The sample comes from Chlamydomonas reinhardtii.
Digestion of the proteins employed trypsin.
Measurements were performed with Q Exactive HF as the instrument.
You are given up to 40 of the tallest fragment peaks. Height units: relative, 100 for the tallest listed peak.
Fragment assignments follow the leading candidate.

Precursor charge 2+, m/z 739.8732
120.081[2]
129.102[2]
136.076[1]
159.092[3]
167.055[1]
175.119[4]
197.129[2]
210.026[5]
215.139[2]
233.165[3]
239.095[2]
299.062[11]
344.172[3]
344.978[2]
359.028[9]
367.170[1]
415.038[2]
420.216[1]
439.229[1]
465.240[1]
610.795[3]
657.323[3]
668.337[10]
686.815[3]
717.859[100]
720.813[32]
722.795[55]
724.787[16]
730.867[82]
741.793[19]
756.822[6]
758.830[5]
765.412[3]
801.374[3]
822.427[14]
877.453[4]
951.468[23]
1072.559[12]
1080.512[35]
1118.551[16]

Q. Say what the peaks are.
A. 175.12 is y1; 765.41 is y6; 822.43 is y7; 951.47 is y8; 1080.51 is y9; 668.34 is y11++; 657.32 is b5; 1118.55 is b10; 344.17 is y2-NH3; 215.14 is a2; 730.87 is p-H2O++; 120.08 is immonium F; 159.09 is immonium W

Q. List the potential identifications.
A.
#1 (+42.01)-TVREEGFGSLWR	fairly confident, 85%

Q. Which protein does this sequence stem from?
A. ADP,ATP carrier protein (ABT, P27080), residues 62 to 73.

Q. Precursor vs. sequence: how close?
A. Compared with the calculated m/z (739.8730), the error amounts to +0.3 ppm.

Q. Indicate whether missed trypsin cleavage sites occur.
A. After R3; 1 in total.